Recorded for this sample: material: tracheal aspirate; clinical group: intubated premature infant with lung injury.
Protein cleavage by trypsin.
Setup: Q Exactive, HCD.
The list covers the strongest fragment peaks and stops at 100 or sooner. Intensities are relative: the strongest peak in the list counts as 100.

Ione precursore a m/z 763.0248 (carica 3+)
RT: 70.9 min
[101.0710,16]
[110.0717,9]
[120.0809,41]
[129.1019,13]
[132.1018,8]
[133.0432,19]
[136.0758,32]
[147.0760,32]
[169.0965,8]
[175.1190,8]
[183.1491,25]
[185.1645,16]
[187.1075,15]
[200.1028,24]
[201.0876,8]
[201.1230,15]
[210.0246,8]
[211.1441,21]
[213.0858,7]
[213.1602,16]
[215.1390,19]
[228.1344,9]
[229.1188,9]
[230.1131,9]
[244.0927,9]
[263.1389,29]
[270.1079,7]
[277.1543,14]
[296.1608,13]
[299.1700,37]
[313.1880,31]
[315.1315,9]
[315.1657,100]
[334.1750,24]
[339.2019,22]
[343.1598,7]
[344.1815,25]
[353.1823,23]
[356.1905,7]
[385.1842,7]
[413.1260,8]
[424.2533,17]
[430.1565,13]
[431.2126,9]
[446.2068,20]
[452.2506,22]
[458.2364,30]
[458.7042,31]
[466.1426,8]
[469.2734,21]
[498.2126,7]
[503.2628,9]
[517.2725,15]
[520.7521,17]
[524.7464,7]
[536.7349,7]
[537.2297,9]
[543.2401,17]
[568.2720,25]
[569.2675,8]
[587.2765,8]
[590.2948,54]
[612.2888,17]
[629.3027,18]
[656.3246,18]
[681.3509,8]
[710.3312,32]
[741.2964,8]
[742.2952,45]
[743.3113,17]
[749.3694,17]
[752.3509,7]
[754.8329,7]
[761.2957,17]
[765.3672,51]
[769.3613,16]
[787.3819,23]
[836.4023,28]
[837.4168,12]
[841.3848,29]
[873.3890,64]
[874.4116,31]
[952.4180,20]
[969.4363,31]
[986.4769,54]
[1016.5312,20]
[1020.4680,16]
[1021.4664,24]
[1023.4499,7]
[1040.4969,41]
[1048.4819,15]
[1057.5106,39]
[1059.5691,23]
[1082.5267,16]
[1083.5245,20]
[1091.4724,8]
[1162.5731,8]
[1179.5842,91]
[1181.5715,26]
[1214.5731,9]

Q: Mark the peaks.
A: 101.0710 -> a1 | 110.0717 -> H immonium | 132.1018 -> y1 | 133.0432 -> C(cam) immonium | 200.1028 -> b2 | 229.1188 -> y2-H2O | 296.1608 -> b3-NH3 | 313.1880 -> b3 | 339.2019 -> internal PLQ | 344.1815 -> y3 | 353.1823 -> b4-NH3 | 431.2126 -> y4 | 452.2506 -> b5-NH3 | 466.1426 -> internal C[+57.0215]GTM[+15.9949] | 469.2734 -> b5 | 498.2126 -> internal C[+57.0215]IHS | 568.2720 -> y5 | 590.2948 -> y10 2+ | 629.3027 -> b6 | 681.3509 -> y6 | 769.3613 -> b8-H2O | 787.3819 -> b8 | 841.3848 -> y7 | 952.4180 -> y8-NH3 | 969.4363 -> y8 | 1082.5267 -> y9 | 1083.5245 -> y9 M+1 | 1179.5842 -> y10

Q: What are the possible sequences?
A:
* QALGVC[+57.0215]GTM[+15.9949]SSPLQC[+57.0215]IHSPDL - 99%

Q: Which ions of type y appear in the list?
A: y1, y3, y4, y5, y6, y7, y8, y9 and y10.

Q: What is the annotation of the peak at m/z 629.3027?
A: The ion observed at m/z 629.3027 is b6. It represents the first 6 residues (QALGVC), charge 1+.

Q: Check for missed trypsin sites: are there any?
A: No missed cleavages.

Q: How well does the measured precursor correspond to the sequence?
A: m/z calculated: 763.0220. Resulting error: +3.6 ppm.